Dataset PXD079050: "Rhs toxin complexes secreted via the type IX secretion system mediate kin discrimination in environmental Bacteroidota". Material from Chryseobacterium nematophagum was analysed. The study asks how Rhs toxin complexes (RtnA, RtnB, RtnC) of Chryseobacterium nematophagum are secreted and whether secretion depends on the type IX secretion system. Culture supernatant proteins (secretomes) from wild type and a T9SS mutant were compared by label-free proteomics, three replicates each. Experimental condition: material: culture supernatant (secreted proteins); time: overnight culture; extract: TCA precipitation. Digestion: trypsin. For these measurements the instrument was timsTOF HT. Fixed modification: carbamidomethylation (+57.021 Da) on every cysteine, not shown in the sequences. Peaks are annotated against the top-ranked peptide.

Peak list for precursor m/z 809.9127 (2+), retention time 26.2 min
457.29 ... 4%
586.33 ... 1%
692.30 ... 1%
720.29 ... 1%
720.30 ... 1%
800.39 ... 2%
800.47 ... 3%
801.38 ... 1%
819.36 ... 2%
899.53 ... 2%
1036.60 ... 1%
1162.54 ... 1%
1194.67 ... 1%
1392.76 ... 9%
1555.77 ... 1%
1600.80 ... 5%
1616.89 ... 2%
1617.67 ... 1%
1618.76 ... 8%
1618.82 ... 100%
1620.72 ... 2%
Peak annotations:
457.29,y4
586.33,y5
692.30,a7
720.30,b7
800.47,y7
819.36,b8
899.53,y8
1036.60,y9
1162.54,b11
1194.67,y11
1392.76,y13
1618.82,prec
Likeliest peptide: [Gln->pyro-Glu]-QDPTTGHVTLEPGKR [0.99]
PTMs: cyclisation to pyroglutamate on the N-terminus | Formula: C69H111N21O24 | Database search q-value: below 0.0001 | Protein: Probable ATP-binding protein YbiT (D1631_01175, A0A3M7LGC0) | Observed mass: 1617.811 Da